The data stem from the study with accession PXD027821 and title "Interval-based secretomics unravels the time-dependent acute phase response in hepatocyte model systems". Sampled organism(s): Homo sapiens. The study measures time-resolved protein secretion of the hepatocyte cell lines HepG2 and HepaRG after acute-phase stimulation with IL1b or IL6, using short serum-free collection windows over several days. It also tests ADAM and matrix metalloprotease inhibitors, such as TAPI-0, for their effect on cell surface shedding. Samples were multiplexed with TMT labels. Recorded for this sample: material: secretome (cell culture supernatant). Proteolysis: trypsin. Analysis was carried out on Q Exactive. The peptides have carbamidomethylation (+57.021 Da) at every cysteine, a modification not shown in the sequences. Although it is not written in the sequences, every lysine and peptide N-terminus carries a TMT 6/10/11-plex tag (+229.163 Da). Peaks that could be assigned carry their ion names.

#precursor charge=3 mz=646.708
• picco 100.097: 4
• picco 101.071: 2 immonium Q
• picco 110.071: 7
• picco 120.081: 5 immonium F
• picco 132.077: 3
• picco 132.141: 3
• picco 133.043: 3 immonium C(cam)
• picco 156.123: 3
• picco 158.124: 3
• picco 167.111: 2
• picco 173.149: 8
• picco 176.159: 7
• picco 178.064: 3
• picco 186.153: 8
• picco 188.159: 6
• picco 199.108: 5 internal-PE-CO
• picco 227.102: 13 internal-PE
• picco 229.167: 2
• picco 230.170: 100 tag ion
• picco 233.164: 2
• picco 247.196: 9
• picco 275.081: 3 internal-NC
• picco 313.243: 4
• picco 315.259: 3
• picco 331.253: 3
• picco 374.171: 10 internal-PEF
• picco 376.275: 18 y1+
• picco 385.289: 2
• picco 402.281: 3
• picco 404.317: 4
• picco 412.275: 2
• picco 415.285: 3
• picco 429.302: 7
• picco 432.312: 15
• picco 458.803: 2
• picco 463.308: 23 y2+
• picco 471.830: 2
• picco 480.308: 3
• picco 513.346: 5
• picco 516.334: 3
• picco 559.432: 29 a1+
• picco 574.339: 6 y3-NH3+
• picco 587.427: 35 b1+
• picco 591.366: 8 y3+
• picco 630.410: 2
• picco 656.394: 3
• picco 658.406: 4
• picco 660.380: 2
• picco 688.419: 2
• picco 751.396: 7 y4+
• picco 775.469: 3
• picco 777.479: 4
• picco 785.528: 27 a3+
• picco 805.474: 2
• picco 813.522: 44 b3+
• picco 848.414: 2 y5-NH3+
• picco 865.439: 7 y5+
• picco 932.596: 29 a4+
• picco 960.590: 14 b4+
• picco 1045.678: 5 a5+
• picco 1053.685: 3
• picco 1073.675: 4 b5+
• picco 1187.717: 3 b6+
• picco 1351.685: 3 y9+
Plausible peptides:
  KPEFINCQSK (99%)
Modified residues: only the fixed ones; Calculated monoisotopic mass: 1937.1013 Da; Matched intensity: 72%; Bonds covered: 8 of 9; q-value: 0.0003; Protein match: Syntaxin-binding protein 6 (STXBP6, Q8NFX7); Residues: 138-147; Precursor neutral mass: 1937.102 Da